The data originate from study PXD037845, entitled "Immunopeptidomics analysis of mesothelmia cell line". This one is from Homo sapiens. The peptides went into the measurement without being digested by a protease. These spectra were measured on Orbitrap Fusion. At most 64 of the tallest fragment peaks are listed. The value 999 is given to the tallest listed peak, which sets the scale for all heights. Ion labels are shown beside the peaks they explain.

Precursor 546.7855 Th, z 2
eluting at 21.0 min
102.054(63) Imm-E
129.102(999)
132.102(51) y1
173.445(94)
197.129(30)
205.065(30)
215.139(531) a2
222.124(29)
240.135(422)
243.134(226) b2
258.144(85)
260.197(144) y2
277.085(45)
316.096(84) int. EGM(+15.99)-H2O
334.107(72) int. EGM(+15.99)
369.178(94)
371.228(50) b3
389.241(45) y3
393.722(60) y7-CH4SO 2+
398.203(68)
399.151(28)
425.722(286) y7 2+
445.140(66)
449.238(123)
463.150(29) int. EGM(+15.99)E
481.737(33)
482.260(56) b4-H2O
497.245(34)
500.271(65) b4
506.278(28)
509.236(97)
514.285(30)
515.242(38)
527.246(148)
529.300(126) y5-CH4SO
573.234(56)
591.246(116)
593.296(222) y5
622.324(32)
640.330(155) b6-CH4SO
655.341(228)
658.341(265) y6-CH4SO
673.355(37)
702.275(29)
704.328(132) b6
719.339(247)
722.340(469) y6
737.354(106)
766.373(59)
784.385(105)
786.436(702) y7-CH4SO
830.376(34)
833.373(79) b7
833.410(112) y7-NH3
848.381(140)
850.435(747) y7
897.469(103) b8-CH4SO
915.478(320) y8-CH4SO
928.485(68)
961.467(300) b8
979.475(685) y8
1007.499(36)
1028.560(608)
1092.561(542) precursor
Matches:
* LEKEGM(+15.99)EKI | 0.99
PTMs: oxidation on M6; Formula: C46H81N11O17S; Calculated mass: 1091.5533 Da; Precursor error: +2.9 ppm; Bond coverage: 7 of 8; Taxon: Homo sapiens; Order taken from the database: G5-M6